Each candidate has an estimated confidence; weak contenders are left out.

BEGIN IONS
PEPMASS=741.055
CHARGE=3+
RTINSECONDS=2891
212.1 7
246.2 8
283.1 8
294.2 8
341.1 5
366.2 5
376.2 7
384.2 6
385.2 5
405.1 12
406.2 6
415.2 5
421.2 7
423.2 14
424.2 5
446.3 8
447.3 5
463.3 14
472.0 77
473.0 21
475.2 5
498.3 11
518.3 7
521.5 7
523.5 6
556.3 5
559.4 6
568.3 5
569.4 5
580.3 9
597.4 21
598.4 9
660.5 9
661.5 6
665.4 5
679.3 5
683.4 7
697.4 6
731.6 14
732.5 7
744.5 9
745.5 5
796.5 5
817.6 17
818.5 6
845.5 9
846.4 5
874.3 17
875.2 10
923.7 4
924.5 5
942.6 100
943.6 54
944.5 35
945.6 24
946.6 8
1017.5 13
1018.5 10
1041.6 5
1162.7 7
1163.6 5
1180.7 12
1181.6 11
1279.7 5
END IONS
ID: AGQQLVFGTDYVPNATIAEVK
Probability: 99%
PTMs: none; Monoisotopic mass: 2220.1426 Da; Matched intensity: 58%; Bonds covered: 12 of 20; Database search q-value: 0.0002; Precursor neutral mass: 2220.143 Da
Annotated peaks: 942.6 (y9); 472.0 (y9²⁺); 943.6 (y9 M+1); 597.4 (b6); 423.2 (y8²⁺); 731.6 (y7); 1017.5 (b10); 1180.7 (b11); 1181.6 (b11 M+1); 498.3 (b5); 1018.5 (b10 M+1); 845.5 (y8); 598.4 (b6 M+1); 580.3 (b6-NH3); 744.5 (b7); 660.5 (y6); 446.3 (y4); 246.2 (y2); 732.5 (y7 M+1); 1162.7 (b11-H2O); 521.5 (y10²⁺); 559.4 (y5); 745.5 (b7 M+1); 1041.6 (y10); 846.4 (y8 M+1); 1279.7 (b12)

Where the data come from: Experimental condition: organism: Ruminiclostridium cellulolyticum + Desulfovibrio vulgaris + Methanospirillum hungatei + Methanosaeta concilii; strain: H10 + Hildenborough + JF-1 + GP6; material: cells (quad-culture cell pellet); medium: modified VM medium with 10 g/L cellulose. Proteins were cut into peptides with trypsin. How were the spectra acquired? On LTQ Orbitrap Elite, using HCD. Fragments were measured at unit resolution, so match them within 0.5 m/z.